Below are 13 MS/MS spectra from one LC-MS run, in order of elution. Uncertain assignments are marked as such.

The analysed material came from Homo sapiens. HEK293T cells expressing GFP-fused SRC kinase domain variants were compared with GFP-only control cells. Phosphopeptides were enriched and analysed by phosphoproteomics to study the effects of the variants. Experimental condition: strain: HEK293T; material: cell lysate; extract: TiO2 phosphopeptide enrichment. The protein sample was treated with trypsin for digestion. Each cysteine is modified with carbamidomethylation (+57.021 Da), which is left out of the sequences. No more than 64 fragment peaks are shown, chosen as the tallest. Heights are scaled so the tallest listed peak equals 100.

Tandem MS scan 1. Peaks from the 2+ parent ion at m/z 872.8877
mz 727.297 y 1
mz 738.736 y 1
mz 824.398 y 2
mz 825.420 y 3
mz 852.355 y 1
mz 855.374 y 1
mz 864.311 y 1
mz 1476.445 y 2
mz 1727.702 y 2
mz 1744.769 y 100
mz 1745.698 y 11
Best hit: IRDLSNQEEQY(ph)NR
Confidence: 30%
Alternatives: IRDLS(ph)NQEEQYNR (25%)
Same sequence; the site is what is uncertain.
Identified fragments (best match): 1744.77 [parent]

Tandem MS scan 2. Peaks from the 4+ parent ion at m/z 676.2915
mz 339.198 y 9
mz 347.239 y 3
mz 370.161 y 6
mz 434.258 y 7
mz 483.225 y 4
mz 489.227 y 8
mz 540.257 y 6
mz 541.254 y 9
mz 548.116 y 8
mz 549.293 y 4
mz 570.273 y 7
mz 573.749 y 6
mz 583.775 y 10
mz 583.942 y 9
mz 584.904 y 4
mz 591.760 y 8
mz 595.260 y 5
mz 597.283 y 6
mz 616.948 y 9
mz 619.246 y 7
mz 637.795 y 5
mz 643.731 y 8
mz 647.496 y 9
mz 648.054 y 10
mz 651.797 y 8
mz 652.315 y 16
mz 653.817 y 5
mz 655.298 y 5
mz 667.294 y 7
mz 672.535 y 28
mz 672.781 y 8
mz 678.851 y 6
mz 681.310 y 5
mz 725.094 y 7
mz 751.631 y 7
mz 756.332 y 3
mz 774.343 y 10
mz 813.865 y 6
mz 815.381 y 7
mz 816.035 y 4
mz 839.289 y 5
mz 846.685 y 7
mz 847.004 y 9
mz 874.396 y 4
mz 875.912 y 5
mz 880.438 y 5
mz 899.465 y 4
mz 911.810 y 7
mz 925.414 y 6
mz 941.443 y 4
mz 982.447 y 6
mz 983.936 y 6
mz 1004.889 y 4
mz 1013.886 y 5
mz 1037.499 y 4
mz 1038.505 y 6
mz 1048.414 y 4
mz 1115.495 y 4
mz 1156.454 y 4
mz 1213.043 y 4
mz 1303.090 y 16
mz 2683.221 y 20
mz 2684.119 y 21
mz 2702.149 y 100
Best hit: QRGSETDT(ph)DSEIHESASDKDSLSK
Confidence: 35%
Alternatives: QRGS(ph)ETDTDSEIHESASDKDSLSK (30%); QRGSETDTDS(ph)EIHESASDKDSLSK (15%); QRGSET(ph)DTDSEIHESASDKDSLSK (5%)
Same sequence; the site is what is uncertain.
Identified fragments (best match): 434.26 [y(4)], 549.29 [y(5)], 339.20 [y(6) 2+], 1037.50 [y(10)], 583.78 [y(11) 2+], 652.32 [y(12) 2+], 874.40 [y(16) 2+], 774.34 [b(7)], 643.73 [b(11) 2+], 584.90 [b(15) 3+], 540.26 [b(5)-H2O], 756.33 [b(7)-H2O], 1004.89 [b(18)-NH3 2+], 651.80 [parent-H3PO4 4+], 2702.15 [parent]

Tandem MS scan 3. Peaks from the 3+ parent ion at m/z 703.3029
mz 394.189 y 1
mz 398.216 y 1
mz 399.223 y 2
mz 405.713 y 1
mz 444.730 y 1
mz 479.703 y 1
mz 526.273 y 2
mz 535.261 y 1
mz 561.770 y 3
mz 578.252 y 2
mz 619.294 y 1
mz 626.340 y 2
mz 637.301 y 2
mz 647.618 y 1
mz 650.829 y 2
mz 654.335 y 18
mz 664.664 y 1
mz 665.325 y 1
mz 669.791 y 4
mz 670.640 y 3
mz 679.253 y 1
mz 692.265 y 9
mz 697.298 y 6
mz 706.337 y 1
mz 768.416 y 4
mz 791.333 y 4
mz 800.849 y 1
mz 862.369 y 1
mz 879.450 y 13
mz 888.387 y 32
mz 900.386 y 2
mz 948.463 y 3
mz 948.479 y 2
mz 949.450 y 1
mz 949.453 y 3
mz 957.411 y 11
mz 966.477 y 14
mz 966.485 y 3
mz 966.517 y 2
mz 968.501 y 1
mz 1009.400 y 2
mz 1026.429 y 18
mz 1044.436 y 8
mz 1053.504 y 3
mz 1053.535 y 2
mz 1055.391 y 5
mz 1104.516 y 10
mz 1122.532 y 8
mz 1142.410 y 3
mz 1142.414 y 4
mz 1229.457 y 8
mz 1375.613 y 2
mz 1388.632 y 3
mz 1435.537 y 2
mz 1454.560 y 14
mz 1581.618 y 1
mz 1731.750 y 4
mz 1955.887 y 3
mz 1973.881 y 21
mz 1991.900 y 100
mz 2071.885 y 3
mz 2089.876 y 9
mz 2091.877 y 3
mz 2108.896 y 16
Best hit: FIHQQPQSSS(ph)PVY(ph)GSSAK
Confidence: 90%
Intensity explained: 43%
Identified fragments: 692.27 [y(6)], 791.33 [y(7)], 888.39 [y(8)], 1055.39 [y(9)], 1142.41 [y(10)], 1229.46 [y(11)], 679.25 [y(12) 2+], 1454.56 [y(13)], 398.22 [b(3)], 526.27 [b(4)], 654.34 [b(5)], 879.45 [b(7)], 966.48 [b(8)], 1053.50 [b(9)], 957.41 [y(9)-H3PO4], 1044.44 [y(10)-H3PO4], 637.30 [b(5)-NH3], 948.46 [b(8)-H2O], 949.45 [b(8)-NH3], 1122.53 [b(10)-H3PO4], 561.77 [b(10)-H3PO4 2+], 626.34 [a(5)], 670.64 [parent-H3PO4 3+], 697.30 [parent-H2O 3+]

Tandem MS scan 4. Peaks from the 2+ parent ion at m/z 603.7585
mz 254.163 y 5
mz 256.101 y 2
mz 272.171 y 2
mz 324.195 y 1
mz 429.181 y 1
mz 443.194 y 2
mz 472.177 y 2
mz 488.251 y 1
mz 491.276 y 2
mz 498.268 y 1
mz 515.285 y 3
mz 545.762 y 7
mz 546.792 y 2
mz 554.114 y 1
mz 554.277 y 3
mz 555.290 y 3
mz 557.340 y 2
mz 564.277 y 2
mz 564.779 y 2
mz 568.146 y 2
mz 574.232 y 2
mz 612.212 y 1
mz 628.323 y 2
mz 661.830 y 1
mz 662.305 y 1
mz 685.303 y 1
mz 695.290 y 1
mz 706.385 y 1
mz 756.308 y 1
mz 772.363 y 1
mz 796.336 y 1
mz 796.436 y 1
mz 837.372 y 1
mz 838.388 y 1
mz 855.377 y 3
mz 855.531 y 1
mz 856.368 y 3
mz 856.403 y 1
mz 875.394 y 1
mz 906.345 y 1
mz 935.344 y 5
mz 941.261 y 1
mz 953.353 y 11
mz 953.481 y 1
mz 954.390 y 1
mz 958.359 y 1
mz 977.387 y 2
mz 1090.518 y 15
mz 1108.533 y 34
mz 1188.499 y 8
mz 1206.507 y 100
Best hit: RPS(ph)TY(ph)GIPR
Confidence: 55%
Alternatives: RPST(ph)Y(ph)GIPR (30%)
Same sequence; the site is what is uncertain.
Identified fragments (best match): 272.17 [y(2)], 685.30 [y(5)], 953.35 [y(7)], 254.16 [b(2)], 935.34 [b(7)], 855.38 [y(7)-H3PO4], 837.37 [b(7)-H3PO4], 1206.51 [parent]

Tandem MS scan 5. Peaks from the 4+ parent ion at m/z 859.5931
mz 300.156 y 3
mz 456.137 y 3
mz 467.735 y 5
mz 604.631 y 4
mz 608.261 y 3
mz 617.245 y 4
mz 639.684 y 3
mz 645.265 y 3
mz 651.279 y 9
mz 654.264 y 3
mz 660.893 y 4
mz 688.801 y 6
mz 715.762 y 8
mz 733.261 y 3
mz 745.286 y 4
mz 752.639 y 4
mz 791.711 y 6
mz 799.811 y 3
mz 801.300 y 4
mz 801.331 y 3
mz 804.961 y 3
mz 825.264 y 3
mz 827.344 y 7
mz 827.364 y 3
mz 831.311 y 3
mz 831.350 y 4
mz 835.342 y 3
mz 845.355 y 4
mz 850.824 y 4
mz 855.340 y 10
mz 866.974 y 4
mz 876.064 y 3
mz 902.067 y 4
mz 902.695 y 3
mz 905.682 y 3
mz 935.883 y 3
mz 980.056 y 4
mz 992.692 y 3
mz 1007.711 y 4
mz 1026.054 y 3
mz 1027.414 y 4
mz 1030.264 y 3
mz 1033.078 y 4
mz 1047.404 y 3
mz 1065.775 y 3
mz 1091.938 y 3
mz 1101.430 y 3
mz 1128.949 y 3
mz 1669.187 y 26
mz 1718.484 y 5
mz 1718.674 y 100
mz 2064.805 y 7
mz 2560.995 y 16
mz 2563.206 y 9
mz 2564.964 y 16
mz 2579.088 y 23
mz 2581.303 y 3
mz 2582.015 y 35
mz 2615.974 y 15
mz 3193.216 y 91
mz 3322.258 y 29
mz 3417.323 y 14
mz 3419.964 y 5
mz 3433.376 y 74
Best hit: LEGDSDDLLEDS(ph)DSEEHSRSDSVTGHTS(ph)QK
Confidence: 10%
Alternatives: LEGDSDDLLEDSDS(ph)EEHSRSDSVTGHTS(ph)QK (5%); LEGDSDDLLEDSDSEEHSRSDS(ph)VTGHTS(ph)QK (5%); LEGDSDDLLEDSDSEEHSRS(ph)DSVTGHTS(ph)QK (5%)
Same sequence; the site is what is uncertain.
Identified fragments (best match): 651.28 [y(17) 3+], 745.29 [y(19) 3+], 3193.22 [y(28)], 3322.26 [y(29)], 300.16 [b(3)], 617.25 [b(6)], 845.36 [b(8)], 827.34 [b(8)-H2O], 855.34 [parent-NH3 4+]

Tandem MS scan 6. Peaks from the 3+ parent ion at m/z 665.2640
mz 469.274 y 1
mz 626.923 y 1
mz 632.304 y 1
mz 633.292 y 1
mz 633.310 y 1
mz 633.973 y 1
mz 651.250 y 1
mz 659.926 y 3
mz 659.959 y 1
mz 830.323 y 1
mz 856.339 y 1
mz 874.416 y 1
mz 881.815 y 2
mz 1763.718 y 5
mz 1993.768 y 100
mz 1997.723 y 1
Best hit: DDSYFDRY(ph)RDSFDGR
Confidence: 25%
Alternatives: DDSY(ph)FDRYRDSFDGR (25%); DDSYFDRYRDS(ph)FDGR (5%)
Same sequence; the site is what is uncertain.
Identified fragments (best match): 1763.72 [y(13)], 626.92 [y(14) 3+], 881.82 [b(13) 2+], 830.32 [y(12)-NH3 2+], 1993.77 [parent]

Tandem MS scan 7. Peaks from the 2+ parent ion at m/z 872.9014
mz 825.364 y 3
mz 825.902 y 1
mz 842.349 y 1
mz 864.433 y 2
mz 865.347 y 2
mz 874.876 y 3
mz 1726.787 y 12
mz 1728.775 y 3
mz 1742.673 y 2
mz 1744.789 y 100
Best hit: WEDIFNQHEEELR
Confidence: 60%
Identified fragments: 1744.79 [parent]

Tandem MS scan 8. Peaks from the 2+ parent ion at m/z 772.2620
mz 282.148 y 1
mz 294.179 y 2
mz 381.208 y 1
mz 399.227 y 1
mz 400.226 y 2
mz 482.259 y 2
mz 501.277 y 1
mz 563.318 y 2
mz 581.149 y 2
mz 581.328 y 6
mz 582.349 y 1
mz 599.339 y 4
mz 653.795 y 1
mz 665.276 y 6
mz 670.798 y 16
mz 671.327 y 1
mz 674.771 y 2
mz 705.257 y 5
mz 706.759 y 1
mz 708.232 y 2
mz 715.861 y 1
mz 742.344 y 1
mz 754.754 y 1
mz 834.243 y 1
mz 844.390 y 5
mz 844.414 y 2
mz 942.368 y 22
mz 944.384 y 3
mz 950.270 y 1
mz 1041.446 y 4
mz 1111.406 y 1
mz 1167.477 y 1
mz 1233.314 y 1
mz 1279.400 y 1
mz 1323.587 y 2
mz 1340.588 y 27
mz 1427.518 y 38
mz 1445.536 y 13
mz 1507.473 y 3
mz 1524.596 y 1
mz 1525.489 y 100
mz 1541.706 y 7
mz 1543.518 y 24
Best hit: QHS(ph)SDS(ph)FDDAFK
Confidence: 45%
Alternatives: QHS(ph)S(ph)DSFDDAFK (35%); QHSS(ph)DS(ph)FDDAFK (10%)
Same sequence; the site is what is uncertain.
Identified fragments (best match): 294.18 [y(2)], 742.34 [y(6)], 1111.41 [y(9)], 708.23 [y(11) 2+], 581.15 [b(9)-H2O 2+], 1233.31 [b(10)-NH3], 1543.52 [parent]

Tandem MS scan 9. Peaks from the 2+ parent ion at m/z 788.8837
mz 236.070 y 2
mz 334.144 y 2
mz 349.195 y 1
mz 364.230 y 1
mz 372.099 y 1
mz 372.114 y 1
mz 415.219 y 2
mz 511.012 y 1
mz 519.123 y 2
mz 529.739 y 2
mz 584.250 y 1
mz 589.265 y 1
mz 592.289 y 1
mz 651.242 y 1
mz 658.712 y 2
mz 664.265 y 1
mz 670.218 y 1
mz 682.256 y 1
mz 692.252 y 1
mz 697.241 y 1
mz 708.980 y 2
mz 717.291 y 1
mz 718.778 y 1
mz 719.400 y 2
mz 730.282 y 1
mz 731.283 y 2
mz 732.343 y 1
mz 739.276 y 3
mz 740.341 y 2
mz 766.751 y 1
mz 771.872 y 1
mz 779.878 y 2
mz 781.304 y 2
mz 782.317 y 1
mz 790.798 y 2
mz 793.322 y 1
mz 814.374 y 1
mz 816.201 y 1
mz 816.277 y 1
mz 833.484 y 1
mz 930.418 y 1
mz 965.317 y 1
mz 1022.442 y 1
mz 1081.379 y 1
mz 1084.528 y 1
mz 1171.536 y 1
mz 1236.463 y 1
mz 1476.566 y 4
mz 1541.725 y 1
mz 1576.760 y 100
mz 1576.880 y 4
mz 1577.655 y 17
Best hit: KTGSY(ph)GALAEITASK
Confidence: 45%
Alternatives: KTGS(ph)YGALAEITASK (10%)
Same sequence; the site is what is uncertain.
Identified fragments (best match): 719.40 [y(7)], 529.74 [b(10) 2+], 1171.54 [b(11)], 779.88 [parent-H2O 2+], 1576.76 [parent]

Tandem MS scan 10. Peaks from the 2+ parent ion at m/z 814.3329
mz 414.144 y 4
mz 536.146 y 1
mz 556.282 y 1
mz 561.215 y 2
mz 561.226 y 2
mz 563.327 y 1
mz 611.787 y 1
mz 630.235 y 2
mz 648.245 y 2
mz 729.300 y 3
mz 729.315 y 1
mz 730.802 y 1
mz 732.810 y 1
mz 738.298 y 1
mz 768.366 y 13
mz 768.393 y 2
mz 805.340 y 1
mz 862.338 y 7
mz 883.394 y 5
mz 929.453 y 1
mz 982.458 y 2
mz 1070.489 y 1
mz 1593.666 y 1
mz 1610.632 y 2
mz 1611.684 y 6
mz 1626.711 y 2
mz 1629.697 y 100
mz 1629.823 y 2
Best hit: YY(ph)EYNHDLFQR
Confidence: 80%
Alternatives: YYEY(ph)NHDLFQR (10%)
Same sequence; the site is what is uncertain.
Identified fragments (best match): 563.33 [y(4)], 929.45 [y(7)], 732.81 [y(10) 2+], 536.15 [b(3)], 805.34 [parent-H2O 2+]

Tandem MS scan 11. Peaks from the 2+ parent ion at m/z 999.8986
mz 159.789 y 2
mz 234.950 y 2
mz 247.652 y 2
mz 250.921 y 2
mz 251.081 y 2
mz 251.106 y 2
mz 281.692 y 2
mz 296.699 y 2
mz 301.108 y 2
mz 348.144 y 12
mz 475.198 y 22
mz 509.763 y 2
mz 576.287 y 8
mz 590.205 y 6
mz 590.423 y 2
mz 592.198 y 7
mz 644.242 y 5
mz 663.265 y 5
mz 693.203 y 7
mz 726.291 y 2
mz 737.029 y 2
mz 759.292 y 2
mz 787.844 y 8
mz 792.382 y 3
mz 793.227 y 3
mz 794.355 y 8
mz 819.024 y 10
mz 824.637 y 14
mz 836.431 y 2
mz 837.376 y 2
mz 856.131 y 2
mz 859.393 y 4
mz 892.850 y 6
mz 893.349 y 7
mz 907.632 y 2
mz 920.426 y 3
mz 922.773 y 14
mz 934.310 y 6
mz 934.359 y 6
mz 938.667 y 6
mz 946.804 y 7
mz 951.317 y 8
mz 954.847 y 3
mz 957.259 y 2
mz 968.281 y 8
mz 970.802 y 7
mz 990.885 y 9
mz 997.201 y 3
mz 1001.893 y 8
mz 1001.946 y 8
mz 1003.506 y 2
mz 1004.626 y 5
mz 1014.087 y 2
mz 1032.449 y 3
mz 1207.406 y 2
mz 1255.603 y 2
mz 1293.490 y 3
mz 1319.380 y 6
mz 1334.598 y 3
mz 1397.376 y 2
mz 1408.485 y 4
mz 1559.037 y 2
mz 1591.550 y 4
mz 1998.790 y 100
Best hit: TNMQTMY(ph)EQSEWGWK
Confidence: 55%
Alternatives: TNMQT(ph)MYEQSEWGWK (30%)
Same sequence; the site is what is uncertain.
Identified fragments (best match): 576.29 [y(4)], 792.38 [y(6)], 920.43 [y(7)], 475.20 [b(4)], 1207.41 [b(9)], 1032.45 [y(8)-NH3], 1591.55 [b(12)-H2O], 990.89 [parent-H2O 2+]

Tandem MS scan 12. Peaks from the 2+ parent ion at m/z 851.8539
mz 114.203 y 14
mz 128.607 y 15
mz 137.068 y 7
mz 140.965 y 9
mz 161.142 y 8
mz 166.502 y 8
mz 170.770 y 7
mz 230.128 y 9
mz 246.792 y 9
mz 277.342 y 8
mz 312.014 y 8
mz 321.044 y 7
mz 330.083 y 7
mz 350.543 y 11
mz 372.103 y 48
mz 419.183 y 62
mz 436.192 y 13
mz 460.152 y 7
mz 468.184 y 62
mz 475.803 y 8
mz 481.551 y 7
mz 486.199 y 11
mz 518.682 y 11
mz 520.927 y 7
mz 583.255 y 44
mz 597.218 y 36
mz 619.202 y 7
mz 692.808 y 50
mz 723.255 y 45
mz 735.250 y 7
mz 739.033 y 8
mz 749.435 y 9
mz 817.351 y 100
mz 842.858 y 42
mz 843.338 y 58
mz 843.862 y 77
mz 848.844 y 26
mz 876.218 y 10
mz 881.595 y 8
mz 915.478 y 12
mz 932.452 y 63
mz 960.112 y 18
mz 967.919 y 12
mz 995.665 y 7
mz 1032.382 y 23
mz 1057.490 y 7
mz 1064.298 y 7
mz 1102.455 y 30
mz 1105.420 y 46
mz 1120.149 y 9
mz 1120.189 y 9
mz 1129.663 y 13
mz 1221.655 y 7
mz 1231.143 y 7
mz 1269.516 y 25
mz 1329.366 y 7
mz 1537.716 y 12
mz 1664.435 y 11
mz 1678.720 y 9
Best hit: QY(ph)IQCLYAFECK
Confidence: 90%
Intensity explained: 29%
Identified fragments: 436.19 [y(3)], 583.26 [y(4)], 817.35 [y(6)], 372.10 [b(2)], 1032.38 [b(7)-NH3], 1102.46 [b(8)-H2O], 842.86 [parent-H2O 2+], 843.34 [parent-NH3 2+]

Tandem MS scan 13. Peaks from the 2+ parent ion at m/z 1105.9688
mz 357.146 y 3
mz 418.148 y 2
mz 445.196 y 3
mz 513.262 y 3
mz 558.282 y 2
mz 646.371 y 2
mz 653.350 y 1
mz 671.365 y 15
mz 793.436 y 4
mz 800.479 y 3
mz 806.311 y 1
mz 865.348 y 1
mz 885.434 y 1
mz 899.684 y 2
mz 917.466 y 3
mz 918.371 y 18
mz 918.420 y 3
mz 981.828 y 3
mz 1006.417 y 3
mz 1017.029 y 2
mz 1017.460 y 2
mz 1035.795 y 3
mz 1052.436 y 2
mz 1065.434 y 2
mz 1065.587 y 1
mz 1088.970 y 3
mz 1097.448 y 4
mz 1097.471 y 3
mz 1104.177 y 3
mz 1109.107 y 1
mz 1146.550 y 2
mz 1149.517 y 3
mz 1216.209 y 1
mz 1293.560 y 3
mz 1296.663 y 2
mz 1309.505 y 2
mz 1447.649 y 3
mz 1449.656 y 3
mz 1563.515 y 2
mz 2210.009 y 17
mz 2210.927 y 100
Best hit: ISDLEICADEFPGSSATY(ph)R
Confidence: 80%
Identified fragments: 418.15 [y(2)], 918.37 [y(8)], 1065.43 [y(9)], 1309.51 [y(11)], 558.28 [b(5)], 671.37 [b(6)], 1017.46 [b(9)], 1293.56 [b(11)], 1447.65 [b(13)], 653.35 [b(6)-H2O], 1097.45 [parent-NH3 2+], 2210.93 [parent], 445.20 [internal SDLE]